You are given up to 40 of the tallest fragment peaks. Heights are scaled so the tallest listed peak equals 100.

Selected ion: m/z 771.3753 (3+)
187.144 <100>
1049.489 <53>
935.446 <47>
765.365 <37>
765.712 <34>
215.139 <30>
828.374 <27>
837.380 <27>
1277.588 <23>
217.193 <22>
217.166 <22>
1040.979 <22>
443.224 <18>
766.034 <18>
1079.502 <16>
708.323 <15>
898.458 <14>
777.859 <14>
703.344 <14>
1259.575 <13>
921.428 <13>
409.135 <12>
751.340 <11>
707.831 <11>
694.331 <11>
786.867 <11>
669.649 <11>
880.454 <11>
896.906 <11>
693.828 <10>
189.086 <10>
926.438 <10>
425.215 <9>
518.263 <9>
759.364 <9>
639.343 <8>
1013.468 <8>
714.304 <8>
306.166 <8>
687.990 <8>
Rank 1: TISSSSERGSSPTHSATPVHTSV 90%
Modified residues: none | Cleavages seen: 9 of 22 | Protein match: Phosphatidylinositol-3-phosphate phosphatase MTMR1 (Mtmr1, Q9Z2C4) | Position in protein: 647-669 | Neutral mass: 2311.104 Da | Residues whose order the peaks leave open: T1-I2, S3-S11, P12-T13, P18-V19, T21-V23
Fragment assignments:
m/z 187.144: a2
m/z 1049.489: y21²⁺
m/z 935.446: b19²⁺
m/z 765.365: parent-H2O³⁺
m/z 215.139: b2
m/z 828.374: b17-H2O²⁺
m/z 837.380: b17²⁺
m/z 1277.588: b13
m/z 1040.979: y21-NH3²⁺
m/z 443.224: y4
m/z 1079.502: b11
m/z 898.458: y9
m/z 777.859: b16-H2O²⁺
m/z 1259.575: b13-H2O
m/z 751.340: b15²⁺
m/z 707.831: b14²⁺
m/z 786.867: b16²⁺
m/z 880.454: y9-H2O
m/z 189.086: int TS
m/z 926.438: b19-H2O²⁺
m/z 425.215: y4-H2O
m/z 518.263: y10²⁺
m/z 639.343: y6
m/z 306.166: y3

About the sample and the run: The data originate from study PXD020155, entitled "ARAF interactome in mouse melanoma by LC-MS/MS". Origin (species): Mus musculus. Experimental condition: strain: NRAS-mutated mouse melanoma cells; material: cultured melanoma cells; medium: HAM F-12 with 10% fetal bovine serum; extract: anti-ARAF immunoprecipitation, on-bead tryptic digest. Proteins were cut into peptides with trypsin. The peptide ions were fragmented by HCD; the mass spectrometer was Q Exactive HF-X.